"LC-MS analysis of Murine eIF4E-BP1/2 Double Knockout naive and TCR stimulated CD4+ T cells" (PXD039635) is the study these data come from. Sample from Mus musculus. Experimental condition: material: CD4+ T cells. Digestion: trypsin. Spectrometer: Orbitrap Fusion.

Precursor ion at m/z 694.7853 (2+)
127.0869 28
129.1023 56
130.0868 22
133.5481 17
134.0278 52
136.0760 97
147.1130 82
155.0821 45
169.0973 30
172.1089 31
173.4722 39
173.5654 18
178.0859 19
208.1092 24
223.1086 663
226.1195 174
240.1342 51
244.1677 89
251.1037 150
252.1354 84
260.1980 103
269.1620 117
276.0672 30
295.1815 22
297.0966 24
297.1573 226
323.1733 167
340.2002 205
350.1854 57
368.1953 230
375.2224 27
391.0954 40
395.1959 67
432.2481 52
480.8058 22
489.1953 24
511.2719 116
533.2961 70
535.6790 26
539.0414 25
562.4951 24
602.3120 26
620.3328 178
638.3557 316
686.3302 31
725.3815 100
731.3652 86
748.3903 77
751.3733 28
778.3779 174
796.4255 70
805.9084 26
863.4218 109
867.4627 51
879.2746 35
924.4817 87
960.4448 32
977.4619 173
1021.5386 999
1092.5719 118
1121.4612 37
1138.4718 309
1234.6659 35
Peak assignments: [(147.1130, "y1 +K"), (260.1980, "y2 +I"), (375.2224, "y3 +D"), (432.2481, "y4 +G"), (533.2961, "y5 +T"), (620.3328, "y6 +S"), (748.3903, "y7 +Q"), (863.4218, "y8 +D"), (977.4619, "y9 +N"), (1138.4718, "y10 +C(+58.01)"), (251.1037, "b2 +SY"), (129.1023, "y1-H2O"), (130.0868, "y1-NH3"), (602.3120, "y6-H2O"), (731.3652, "y7-NH3"), (960.4448, "y9-NH3"), (1121.4612, "y10-NH3"), (223.1086, "a2"), (391.0954, "internal C(+58.01)ND"), (136.0760, "immonium Y")]
Ranked matches: {"SYC(+58.01)NDQSTGDIK": "firm"}
Intensity explained: 37% | Bond coverage: 10 of 11 | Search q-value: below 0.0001 | From protein: Hypoxanthine-guanine phosphoribosyltransferase (Hprt1, P00493) | Observed mass: 1387.556 Da | Order not fixed by the main ion series: S1-Y2
Probably co-isolated: GPAAAPGAASPPAEPK (2+, m/z 694.86): b2 155.0821, b3 226.1195, y2 244.1677, b4 297.1573, b5 368.1953, y6 638.3557, b10 751.3733, y8 796.4255, y9 867.4627, y10 924.4817, y11 1021.5386, y12 1092.5719